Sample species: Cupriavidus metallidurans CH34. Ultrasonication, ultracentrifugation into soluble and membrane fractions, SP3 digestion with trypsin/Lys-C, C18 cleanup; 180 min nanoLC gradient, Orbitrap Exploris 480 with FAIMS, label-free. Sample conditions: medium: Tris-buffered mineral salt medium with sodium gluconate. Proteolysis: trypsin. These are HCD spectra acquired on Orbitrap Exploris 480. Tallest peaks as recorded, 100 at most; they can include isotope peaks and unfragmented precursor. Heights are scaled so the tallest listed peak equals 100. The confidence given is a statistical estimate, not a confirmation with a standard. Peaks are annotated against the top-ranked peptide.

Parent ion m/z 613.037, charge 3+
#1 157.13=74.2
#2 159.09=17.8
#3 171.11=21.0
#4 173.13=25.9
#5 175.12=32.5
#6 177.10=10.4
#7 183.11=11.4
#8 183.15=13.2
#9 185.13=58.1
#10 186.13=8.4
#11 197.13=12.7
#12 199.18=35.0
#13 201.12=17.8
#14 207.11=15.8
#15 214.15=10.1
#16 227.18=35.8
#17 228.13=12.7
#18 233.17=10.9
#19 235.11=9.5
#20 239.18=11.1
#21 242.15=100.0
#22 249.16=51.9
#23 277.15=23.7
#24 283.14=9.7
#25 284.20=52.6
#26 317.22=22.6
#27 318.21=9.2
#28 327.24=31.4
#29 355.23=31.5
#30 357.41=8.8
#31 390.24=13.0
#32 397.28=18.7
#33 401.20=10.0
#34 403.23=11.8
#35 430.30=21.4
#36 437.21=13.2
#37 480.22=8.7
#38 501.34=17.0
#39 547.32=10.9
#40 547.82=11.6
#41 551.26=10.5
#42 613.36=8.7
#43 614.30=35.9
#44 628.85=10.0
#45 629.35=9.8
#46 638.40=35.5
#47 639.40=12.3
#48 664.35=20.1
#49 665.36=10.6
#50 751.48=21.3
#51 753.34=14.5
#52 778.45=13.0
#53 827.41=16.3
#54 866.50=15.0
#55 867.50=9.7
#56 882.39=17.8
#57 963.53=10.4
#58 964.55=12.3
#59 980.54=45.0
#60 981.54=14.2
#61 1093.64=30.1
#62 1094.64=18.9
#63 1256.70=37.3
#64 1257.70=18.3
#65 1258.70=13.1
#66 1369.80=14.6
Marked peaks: 317.22 = y(3) +GLK, 430.30 = y(4) +I, 501.34 = y(5) +A, 638.40 = y(6) +H, 751.48 = y(7) +I, 866.50 = y(8) +D, 980.54 = y(9) +N, 1093.64 = y(10) +I, 547.32 = y(10)^2, 1256.70 = y(11) +Y, 628.85 = y(11)^2, 1369.80 = y(12) +L, 185.13 = b(2) +LA, 242.15 = b(3) +G, 355.23 = b(4) +L, 963.53 = y(9)-NH3, 157.13 = a(2), 214.15 = a(3), 327.24 = a(4), 171.11 = int GL, 199.18 = int LL-CO, 227.18 = int LL, 228.13 = int IN, 249.16 = int LY-CO, 277.15 = int LY, 284.20 = int GLL, 390.24 = int LLY, 397.28 = int GLLL, 437.21 = int DIHA, 480.22 = int NDIH, 186.13 = b(2) isotope, 547.82 = y(10)^2 isotope, 629.35 = y(11)^2 isotope, 867.50 = y(8) isotope, 981.54 = y(9) isotope, 1094.64 = y(10) isotope, 1257.70 = y(11) isotope, 1258.70 = y(11) 2nd isotope
Candidates: {"LAGLLLYINDIHAIGLK": "99%"}
Elemental formula: C87H145N21O22
Monoisotopic mass: 1836.0873 Da
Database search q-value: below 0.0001
Protein: ABC-type transporter, periplasmic component possible urea/short-chain amide ABC transporter up with Au (Rmet_1640, Q1LMV3)
Location: 261-277
Order not fixed by the main ion series: L1-A2, G15-K17